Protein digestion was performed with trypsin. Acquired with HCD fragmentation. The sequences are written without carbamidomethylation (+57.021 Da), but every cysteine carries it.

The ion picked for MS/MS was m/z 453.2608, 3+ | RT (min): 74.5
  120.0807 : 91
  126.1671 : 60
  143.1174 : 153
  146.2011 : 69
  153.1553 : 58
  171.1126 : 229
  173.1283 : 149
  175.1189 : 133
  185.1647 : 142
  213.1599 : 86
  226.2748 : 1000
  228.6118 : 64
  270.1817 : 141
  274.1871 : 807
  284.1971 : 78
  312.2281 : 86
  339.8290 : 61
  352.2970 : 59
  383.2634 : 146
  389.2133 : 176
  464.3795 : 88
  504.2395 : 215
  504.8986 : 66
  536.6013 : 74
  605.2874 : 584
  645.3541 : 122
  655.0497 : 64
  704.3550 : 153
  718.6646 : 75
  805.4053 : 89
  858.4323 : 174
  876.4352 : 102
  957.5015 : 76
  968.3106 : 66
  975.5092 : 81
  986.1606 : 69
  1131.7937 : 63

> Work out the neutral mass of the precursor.
In daltons, 1356.761, from (m/z − 1.00728) × 3.

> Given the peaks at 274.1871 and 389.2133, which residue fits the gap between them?
The separation is 115.0262, consistent with aspartate (D) at residue mass 115.0269.

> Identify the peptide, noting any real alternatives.
VAVIVATVTDDVR (99%)

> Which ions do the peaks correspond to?
143.12	a2
171.11	b2
175.12	y1
185.16	int(VI-CO)
213.16	int(VI)
270.18	b3
274.19	y2
284.20	int(AVI)
312.23	int(VIV)
383.26	b4
389.21	y3
504.24	y4
605.29	y5
704.36	y6
805.41	y7
858.43	y8-H2O
876.44	y8
957.50	y9-H2O
975.51	y9

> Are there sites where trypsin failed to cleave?
None were missed.

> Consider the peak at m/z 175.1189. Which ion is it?
The m/z 175.1189 peak is y1, meaning the last residue (R), charge 1+.

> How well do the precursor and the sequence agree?
Calculated m/z: 453.2610; error: -0.5 ppm.